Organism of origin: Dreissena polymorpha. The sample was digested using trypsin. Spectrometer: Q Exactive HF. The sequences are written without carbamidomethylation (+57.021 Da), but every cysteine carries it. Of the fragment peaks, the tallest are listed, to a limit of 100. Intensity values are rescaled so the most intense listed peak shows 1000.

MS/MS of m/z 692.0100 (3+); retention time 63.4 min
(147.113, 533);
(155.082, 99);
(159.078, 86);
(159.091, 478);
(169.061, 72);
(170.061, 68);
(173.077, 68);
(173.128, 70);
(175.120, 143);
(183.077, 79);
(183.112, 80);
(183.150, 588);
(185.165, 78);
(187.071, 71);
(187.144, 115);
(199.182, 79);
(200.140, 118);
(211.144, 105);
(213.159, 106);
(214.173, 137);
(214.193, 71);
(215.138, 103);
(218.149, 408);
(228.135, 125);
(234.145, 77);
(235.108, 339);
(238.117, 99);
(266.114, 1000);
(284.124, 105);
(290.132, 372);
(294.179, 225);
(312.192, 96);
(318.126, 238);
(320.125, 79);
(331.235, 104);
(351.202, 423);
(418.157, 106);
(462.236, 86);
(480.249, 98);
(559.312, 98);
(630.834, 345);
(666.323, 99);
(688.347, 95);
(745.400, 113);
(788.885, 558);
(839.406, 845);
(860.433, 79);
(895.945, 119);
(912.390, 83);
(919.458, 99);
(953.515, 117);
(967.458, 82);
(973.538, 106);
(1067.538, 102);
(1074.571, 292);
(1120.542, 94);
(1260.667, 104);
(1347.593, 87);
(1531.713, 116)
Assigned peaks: 147.11 is y1 | 218.15 is y2 | 331.24 is y3 | 860.43 is y7 | 973.54 is y8 | 1074.57 is y9 | 1260.67 is y10 | 630.83 is y10++ | 688.35 is y11++ | 788.89 is y13++ | 839.41 is y14++ | 895.95 is y15++ | 187.07 is b2 | 284.12 is b3 | 200.14 is y2-H2O | 169.06 is b2-H2O | 266.11 is b3-H2O | 480.25 is b5-H2O | 159.08 is a2 | 155.08 is internal GP | 183.15 is internal PL-CO | 187.14 is internal LT-CO | 211.14 is internal PL | 215.14 is internal LT | 294.18 is internal PLT-H2O | 312.19 is internal PLT | 418.16 is internal TSND | 159.09 is immonium W
ID: EGPLTSNDWTLDREEIAK (99%)
PTMs: none
Theoretical neutral mass: 2073.0015 Da
Matched intensity: 64%
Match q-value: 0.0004
Observed mass: 2073.008 Da